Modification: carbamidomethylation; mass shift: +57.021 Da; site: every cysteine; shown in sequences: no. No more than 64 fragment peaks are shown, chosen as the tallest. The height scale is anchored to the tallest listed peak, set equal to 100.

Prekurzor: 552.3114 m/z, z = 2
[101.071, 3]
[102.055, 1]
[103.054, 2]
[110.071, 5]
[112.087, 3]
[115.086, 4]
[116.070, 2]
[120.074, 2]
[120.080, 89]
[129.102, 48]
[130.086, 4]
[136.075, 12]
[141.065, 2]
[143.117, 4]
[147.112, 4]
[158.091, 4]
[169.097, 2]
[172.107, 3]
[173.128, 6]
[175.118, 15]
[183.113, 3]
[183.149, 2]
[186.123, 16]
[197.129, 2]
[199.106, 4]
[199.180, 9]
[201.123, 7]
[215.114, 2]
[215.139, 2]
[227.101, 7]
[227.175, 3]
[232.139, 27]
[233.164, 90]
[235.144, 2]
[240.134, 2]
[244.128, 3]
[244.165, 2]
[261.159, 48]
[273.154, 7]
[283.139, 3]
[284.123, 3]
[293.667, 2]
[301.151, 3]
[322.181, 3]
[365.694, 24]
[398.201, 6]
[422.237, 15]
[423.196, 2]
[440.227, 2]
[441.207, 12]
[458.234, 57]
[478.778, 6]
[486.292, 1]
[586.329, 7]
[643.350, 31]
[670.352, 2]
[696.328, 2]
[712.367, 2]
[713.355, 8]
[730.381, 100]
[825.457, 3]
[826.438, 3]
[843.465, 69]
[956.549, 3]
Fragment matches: no assignments
Candidates: unassigned
Neutral mass: 1102.608 Da

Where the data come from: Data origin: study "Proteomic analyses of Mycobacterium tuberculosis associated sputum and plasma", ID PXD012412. The study covers Mycobacterium tuberculosis and Homo sapiens. Experimental condition: extract: FASP tryptic digest. Proteolytic enzyme: trypsin. The mass spectrometer used was Q Exactive, with HCD as the fragmentation method.